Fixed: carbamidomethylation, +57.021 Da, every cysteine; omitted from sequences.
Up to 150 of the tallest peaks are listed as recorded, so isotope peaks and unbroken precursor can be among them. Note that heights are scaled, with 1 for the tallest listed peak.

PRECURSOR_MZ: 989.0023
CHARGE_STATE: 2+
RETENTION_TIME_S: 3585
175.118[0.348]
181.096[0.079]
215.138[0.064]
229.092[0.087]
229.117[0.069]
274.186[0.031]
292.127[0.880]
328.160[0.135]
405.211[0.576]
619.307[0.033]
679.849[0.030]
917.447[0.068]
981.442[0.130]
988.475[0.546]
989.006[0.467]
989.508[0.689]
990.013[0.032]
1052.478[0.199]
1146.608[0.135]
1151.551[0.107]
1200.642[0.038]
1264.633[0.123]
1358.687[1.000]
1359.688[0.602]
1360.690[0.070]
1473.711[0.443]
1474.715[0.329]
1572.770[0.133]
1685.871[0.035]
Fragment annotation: {"175.118": "y(1)+", "1146.608": "y(12)+", "1358.687": "y(14)+", "679.849": "y(14)++", "1473.711": "y(15)+", "1572.770": "y(16)+", "1685.871": "y(17)+", "292.127": "b(2)+", "405.211": "b(3)+", "619.307": "b(5)+", "229.117": "int VE", "1359.688": "y(14)+ M+1", "1360.690": "y(14)+ M+2", "1474.715": "y(15)+ M+1"}
Sequence: YQLVDPDSGASLASGLVER [highly likely]
Mods: none | Chemical formula: C85H137N23O31 | Calculated mass: 1975.9851 Da | Precursor error: +2.5 ppm | Order taken from the database: Y1-Q2, P6-D7, S8-E18

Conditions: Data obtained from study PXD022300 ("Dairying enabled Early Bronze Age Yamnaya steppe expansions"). Experimental condition: organism: Homo sapiens; material: dental calculus (ancient). Enzyme: trypsin. For these measurements the instrument was Q Exactive HF.